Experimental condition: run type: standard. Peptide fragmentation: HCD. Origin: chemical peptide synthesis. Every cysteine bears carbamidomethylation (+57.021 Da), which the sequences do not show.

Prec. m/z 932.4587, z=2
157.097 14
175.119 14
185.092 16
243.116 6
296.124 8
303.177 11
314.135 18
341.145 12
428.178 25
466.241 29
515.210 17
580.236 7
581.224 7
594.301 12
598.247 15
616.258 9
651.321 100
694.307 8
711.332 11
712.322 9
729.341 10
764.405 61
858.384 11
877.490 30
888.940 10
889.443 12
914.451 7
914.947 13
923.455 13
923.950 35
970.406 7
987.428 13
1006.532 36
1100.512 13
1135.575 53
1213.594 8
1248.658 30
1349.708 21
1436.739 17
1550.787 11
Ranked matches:
  SPENSTLEEILGQYQR (99%)
Monoisotopic mass: 1862.9010 Da
Explained intensity: 93%
Observed mass: 1862.903 Da
What each peak is: y1 (175.119), y2 (303.177), y3 (466.241), y4 (594.301), y5 (651.321), y6 (764.405), y7 (877.490), y8 (1006.532), y9 (1135.575), y10 (1248.658), y11 (1349.708), y12 (1436.739), y13 (1550.787), y15^2 (888.940), b2 (185.092), b3 (314.135), b4 (428.178), b5 (515.210), b6 (616.258), b7 (729.341), b8 (858.384), b9 (987.428), b10 (1100.512), b11 (1213.594), b3-H2O (296.124), b6-H2O (598.247), b7-H2O (711.332), b7-NH3 (712.322), b9-NH3 (970.406), a2 (157.097), prec-H2O^2 (923.455), prec-NH3^2 (923.950), int. PEN (341.145), y15^2 M+1 (889.443)